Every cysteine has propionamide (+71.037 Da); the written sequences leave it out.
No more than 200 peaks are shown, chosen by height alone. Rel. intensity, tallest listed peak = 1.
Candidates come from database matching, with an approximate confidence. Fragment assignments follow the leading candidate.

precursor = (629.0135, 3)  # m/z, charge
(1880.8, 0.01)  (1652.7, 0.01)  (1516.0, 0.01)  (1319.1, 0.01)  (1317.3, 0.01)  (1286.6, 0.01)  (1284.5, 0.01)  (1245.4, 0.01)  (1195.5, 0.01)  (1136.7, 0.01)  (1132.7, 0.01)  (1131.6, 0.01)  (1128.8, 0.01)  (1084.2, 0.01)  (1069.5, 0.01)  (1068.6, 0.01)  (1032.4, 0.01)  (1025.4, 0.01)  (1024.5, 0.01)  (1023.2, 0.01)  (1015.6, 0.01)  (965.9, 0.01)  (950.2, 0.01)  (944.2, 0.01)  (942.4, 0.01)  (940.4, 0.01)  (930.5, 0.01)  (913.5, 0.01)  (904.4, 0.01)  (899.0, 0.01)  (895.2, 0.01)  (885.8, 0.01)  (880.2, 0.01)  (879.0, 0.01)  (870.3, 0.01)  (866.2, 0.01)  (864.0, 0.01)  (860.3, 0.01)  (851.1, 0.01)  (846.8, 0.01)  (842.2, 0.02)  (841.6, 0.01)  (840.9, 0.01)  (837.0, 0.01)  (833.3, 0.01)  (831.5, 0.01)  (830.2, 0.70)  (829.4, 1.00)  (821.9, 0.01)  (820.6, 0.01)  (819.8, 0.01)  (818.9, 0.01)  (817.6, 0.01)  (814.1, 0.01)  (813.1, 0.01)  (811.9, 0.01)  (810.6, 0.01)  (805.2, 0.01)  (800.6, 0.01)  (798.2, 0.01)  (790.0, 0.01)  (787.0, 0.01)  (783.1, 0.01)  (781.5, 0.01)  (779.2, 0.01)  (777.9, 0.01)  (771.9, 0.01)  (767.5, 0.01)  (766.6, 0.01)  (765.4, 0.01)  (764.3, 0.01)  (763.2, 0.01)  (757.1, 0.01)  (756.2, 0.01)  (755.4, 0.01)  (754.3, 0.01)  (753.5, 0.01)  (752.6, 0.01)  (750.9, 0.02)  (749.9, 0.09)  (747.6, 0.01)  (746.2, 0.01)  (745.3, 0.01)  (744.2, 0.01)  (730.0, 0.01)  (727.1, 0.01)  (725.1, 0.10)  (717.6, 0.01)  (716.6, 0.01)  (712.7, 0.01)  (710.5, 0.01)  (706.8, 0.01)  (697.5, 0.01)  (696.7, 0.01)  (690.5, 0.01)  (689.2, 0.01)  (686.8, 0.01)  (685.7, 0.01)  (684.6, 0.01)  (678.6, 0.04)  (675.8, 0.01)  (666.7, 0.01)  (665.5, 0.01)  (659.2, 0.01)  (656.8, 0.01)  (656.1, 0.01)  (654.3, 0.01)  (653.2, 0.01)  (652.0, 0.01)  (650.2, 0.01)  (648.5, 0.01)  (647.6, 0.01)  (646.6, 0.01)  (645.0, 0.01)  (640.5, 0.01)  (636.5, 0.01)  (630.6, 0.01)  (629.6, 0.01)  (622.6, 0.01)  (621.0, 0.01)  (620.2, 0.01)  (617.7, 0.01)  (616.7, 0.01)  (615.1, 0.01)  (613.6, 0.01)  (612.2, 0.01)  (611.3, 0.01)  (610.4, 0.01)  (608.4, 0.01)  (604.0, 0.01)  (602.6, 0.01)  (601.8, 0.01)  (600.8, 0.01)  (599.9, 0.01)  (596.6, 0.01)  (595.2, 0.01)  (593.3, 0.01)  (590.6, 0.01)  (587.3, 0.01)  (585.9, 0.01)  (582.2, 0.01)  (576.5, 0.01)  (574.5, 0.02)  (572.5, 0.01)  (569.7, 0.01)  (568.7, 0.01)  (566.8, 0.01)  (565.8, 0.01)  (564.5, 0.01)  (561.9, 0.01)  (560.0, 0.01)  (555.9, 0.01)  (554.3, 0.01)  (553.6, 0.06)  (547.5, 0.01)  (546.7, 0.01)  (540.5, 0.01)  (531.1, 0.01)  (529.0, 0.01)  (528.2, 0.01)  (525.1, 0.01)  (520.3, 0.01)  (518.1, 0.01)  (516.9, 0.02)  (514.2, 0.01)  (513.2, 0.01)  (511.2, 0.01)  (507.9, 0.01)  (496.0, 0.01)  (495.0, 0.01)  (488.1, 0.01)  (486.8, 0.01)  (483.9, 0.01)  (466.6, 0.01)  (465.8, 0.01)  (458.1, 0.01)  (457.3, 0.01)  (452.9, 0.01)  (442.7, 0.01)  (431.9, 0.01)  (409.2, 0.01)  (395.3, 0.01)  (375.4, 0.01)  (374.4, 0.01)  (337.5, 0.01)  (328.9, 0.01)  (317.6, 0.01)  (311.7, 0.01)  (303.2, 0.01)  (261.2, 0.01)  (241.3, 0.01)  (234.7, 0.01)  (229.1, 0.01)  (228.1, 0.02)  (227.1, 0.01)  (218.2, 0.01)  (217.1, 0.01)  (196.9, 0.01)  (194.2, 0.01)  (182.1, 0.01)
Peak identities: b(2) (228.1) | y(16)+++ (553.6) | y(16)++ (829.4)
Hits: {"VKPEDADSIIKDTVLGGK": 0.90}
Elemental formula: C82H141N21O29 | Precursor mass error: -0.9 ppm | Share of listed intensity explained: 38% | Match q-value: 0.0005 | Protein's organism: Eubacterium maltosivorans

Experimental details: This one is from Eubacterium maltosivorans. Recorded for this sample: material: cells; time: late exponential phase. Protease: trypsin. The instrument was LTQ Orbitrap, and the fragmentation method was CID. Expect fragment mass errors of up to 0.5 m/z.